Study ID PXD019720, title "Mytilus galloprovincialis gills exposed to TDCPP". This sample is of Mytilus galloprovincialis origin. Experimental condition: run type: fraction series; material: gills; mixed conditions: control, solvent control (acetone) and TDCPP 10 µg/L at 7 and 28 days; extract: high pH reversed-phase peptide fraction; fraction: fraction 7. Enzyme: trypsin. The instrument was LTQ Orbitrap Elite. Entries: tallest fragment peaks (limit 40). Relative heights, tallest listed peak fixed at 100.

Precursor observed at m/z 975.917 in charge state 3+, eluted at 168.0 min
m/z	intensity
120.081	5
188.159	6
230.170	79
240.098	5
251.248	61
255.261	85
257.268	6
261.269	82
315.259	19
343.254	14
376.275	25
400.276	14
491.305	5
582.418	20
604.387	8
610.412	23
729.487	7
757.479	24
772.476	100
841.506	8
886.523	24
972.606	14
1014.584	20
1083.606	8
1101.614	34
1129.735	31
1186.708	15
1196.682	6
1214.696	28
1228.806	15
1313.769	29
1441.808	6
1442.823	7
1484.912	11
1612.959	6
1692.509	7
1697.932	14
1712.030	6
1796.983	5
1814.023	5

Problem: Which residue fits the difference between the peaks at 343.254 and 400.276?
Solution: The step is 57.022; glycine (G) has residue mass 57.021 and matches it.

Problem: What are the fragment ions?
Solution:
m/z 120.081: immonium F
m/z 230.170: whole tag
m/z 315.259: a1+
m/z 343.254: b1+
m/z 376.275: y1+
m/z 400.276: b2+
m/z 491.305: y2+
m/z 582.418: a4+
m/z 604.387: y3+
m/z 610.412: b4+
m/z 729.487: a5+
m/z 757.479: b5+
m/z 772.476: y5+
m/z 886.523: b6+
m/z 1014.584: b7+
m/z 1083.606: b8-H2O+
m/z 1101.614: b8+
m/z 1129.735: y6+
m/z 1186.708: a9+
m/z 1196.682: b9-H2O+
m/z 1214.696: b9+
m/z 1228.806: y7+
m/z 1313.769: b10+
m/z 1484.912: y9+
m/z 1697.932: b13+
m/z 1712.030: y11+

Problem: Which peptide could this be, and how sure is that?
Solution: {"[+229.1629]-LGPIFEQSLVQQQVK[+229.1629]PALDK[+229.1629]": "99%"}